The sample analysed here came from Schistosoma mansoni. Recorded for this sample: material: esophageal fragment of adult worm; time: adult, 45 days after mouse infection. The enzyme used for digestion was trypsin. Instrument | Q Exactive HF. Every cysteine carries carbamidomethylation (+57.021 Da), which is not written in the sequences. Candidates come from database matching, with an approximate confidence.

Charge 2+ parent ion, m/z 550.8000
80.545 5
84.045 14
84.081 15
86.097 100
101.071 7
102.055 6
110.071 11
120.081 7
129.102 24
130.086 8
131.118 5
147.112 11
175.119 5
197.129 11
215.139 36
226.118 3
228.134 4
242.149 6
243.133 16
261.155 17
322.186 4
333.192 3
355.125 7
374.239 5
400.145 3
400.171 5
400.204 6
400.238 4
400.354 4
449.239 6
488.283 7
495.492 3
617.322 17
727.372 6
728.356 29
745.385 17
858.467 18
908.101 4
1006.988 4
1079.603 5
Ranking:
#1 ELIQENLNK - 99%
Chemical formula: C47H81N13O17 | Precursor error: -1.7 ppm | Intensity explained: 77% | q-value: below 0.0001 | Species: Schistosoma mansoni | Measured neutral mass: 1099.585 Da
Peak assignments:
147.112 y(1)
261.155 y(2)
374.239 y(3)
488.283 y(4)
617.322 y(5)
745.385 y(6)
858.467 y(7)
243.133 b(2)
727.372 b(6)
129.102 y(1)-H2O
130.086 y(1)-NH3
728.356 y(6)-NH3
102.055 a(1)
215.139 a(2)
228.134 internal-NL
242.149 internal-IQ
84.045 Imm-E-H2O
84.081 Imm-K-NH3
86.097 Imm-L/I
101.071 Imm-Q